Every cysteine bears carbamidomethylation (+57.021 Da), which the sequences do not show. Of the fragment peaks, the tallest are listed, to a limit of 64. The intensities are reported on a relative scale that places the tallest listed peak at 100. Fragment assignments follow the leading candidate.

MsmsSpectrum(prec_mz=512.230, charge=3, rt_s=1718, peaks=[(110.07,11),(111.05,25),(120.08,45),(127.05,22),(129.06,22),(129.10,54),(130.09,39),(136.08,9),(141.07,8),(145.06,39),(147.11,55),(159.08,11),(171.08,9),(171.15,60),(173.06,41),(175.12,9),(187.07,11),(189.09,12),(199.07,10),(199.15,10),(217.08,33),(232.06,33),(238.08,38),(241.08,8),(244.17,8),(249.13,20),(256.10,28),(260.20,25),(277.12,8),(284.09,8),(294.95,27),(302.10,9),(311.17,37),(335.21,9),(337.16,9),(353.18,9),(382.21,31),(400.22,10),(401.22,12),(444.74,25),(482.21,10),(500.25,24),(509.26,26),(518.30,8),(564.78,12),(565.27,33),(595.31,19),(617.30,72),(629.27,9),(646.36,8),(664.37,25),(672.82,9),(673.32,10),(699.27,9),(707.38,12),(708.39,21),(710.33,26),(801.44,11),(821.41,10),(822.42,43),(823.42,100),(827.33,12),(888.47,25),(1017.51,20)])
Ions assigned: 110.07: imm. H; 120.08: imm. F; 129.10: y1-H2O; 130.09: y1-NH3; 145.06: a2; 147.11: y1; 173.06: b2; 260.20: y2; 284.09: b3-H2O; 302.10: b3; 401.22: y6²⁺; 444.74: y7²⁺; 482.21: internal-SHEQ; 500.25: y8-H2O²⁺; 509.26: y8²⁺; 518.30: y4-NH3; 564.78: y9-H2O²⁺; 565.27: y9-NH3²⁺; 617.30: y10²⁺; 646.36: y5-H2O; 664.37: y5; 672.82: y11-H2O²⁺; 673.32: y11-H2O²⁺ iso1; 710.33: y12²⁺; 801.44: y6; 888.47: y7; 1017.51: y8
Peptide: N[Deamidated]GESEESHEQFLK
Certainty: 99%
Modified residues: deamidation on N1
Formula: C64H95N17O27
Theoretical neutral mass: 1533.6583 Da
Share of listed intensity explained: 47%
Backbone bonds with an ion: 9 of 12
Protein match: Hepatocyte growth factor-regulated tyrosine kinase substrate (HGS, O14964)
Position in protein: 398-410
Organism: Homo sapiens
Neutral mass: 1533.668 Da
Order not shown by the fragments: S4-E5, E9-F11

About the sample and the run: The sample analysed here came from Homo sapiens. The fragmentation method was HCD.